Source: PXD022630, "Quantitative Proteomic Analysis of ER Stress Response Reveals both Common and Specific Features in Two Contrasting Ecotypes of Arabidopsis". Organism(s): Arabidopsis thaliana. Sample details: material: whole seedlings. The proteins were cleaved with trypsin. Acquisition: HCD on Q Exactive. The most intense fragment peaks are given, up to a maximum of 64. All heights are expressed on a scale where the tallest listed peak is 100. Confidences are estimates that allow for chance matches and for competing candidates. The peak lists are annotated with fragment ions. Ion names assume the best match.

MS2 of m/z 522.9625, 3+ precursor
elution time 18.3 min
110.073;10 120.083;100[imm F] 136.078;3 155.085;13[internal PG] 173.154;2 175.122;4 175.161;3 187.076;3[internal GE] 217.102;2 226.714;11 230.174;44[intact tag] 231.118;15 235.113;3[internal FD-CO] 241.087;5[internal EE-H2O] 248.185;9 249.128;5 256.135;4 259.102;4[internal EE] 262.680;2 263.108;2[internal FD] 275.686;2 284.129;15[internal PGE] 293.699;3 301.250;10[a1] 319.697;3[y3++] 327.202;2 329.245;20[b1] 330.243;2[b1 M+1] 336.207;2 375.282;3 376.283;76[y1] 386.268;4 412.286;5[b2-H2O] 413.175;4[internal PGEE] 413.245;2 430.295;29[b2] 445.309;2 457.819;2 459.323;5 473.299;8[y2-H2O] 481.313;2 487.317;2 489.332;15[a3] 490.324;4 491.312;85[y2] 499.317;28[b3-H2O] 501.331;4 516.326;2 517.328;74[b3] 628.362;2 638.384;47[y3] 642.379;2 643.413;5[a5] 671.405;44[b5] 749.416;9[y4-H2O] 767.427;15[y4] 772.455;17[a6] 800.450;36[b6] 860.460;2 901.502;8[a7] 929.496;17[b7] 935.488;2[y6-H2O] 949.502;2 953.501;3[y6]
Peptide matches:
- (tmt)-VTSPGEEFDK(tmt), 0.99
PTMs: a TMT 6/10/11-plex tag on the N-terminus and a TMT 6/10/11-plex tag on K10; Share of listed intensity explained: 86%; Cleavages seen: 9 of 9; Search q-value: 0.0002; Precursor neutral mass: 1565.866 Da